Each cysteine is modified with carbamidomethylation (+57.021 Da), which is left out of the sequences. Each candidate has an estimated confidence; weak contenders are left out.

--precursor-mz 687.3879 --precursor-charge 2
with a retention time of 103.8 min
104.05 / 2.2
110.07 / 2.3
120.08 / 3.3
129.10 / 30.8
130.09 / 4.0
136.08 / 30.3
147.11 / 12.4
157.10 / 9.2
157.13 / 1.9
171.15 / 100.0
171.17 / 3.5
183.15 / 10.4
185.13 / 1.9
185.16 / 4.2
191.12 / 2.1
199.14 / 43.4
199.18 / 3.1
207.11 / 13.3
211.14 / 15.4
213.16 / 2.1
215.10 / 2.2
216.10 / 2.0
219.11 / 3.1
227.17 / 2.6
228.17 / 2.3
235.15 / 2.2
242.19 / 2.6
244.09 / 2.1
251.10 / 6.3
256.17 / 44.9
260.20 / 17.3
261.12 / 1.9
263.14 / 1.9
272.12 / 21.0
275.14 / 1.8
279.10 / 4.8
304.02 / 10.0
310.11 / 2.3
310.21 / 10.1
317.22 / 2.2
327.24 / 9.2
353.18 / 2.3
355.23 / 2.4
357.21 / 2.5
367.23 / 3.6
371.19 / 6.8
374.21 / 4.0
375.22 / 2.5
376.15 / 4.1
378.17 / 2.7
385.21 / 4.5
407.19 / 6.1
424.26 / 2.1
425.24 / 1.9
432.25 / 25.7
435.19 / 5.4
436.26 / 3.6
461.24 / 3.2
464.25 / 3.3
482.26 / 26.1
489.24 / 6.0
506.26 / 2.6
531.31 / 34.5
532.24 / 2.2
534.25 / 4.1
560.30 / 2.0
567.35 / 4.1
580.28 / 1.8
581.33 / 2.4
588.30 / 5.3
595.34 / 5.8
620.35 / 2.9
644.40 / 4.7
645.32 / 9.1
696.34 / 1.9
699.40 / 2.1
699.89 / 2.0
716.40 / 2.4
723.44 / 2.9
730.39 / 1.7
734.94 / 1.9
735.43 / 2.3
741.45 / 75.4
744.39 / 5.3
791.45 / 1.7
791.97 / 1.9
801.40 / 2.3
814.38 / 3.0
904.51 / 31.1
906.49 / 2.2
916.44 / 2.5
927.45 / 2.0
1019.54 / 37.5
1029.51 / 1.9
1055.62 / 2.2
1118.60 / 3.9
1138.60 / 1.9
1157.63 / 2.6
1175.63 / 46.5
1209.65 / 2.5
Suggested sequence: VVGVDYPIVGDLK
Estimated confidence: very strong
Mods: none
Calculated mass: 1372.7602 Da
Precursor error: +0.7 ppm
Bonds covered: 11 of 12
Precursor neutral mass: 1372.761 Da
Order taken from the database: none
Peak annotations: y1 +K at 147.11, y2 +L at 260.20, y3 +D at 375.22, y4 +G at 432.25, y5 +V at 531.31, y6 +I at 644.40, y7 +P at 741.45, y8 +Y at 904.51, y9 +D at 1019.54, y11 +GV at 1175.63, b2 +VV at 199.14, b3 +G at 256.17, b4 +V at 355.23, y1-H2O at 129.10, y1-NH3 at 130.09, y2-H2O at 242.19, y3-H2O at 357.21, y7-H2O at 723.44, y11-H2O at 1157.63, b12-H2O at 1209.65, a2 at 171.15, a3 at 228.17, a4 at 327.24, internal-VG at 157.10, internal-PI-CO at 183.15, internal-IV-CO at 185.16, internal-PI at 211.14, internal-IV at 213.16, internal-VD at 215.10, internal-DY-CO at 251.10, internal-YP at 261.12, internal-GVD at 272.12, internal-DY at 279.10, internal-PIV at 310.21, internal-PIVG at 367.23, internal-YPI at 374.21, internal-DYP at 376.15, internal-VDY at 378.17, internal-IVGD at 385.21, internal-GVDY at 435.19, internal-PIVGD at 482.26, internal-DYPI at 489.24, internal-PIVGDL at 595.34, imm Y at 136.08

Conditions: Taxonomy: Helicobacter cinaedi CCUG 18818 = ATCC BAA-847. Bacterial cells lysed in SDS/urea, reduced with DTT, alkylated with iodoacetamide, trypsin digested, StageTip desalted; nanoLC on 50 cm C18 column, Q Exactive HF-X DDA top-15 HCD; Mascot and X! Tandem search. Conditions of this sample: strain: ATCC BAA-847. Digestion protease: trypsin.